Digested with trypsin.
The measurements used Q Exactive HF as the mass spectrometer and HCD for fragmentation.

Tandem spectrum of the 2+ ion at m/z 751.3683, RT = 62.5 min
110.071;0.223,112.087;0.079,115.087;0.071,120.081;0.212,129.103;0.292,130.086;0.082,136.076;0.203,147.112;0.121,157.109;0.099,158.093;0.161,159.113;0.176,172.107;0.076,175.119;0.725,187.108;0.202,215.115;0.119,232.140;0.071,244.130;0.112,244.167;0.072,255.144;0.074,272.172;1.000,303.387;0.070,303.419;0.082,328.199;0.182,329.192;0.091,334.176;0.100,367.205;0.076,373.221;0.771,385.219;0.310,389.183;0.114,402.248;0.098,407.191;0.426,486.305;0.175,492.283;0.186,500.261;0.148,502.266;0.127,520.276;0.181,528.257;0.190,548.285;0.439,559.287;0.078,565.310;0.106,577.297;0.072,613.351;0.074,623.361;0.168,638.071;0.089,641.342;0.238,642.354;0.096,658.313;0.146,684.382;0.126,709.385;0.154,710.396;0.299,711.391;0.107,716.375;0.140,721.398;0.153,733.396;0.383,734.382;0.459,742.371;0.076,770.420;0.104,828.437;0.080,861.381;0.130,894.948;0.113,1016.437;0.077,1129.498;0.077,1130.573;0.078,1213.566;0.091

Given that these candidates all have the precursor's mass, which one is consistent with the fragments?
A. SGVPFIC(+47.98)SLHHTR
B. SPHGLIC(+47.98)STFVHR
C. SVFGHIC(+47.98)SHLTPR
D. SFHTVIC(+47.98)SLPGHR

Best fit: C
Counting the matched b and y ions gives 2 for A, 1 for B, 14 for C and 2 for D.

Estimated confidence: 90%
Ions assigned:
175.119  y1
272.172  y2
373.221  y3
486.305  y4
623.361  y5
710.396  y6
861.381  y7
658.313  y11++
187.108  b2
334.176  b3
528.257  b5
641.342  b6
1016.437  b9
1129.498  b10
157.109  y1-H2O
158.093  y1-NH3
255.144  y2-NH3
159.113  a2
500.261  a5
613.351  a6
110.071  imm. H
112.087  imm. R-NH3
120.081  imm. F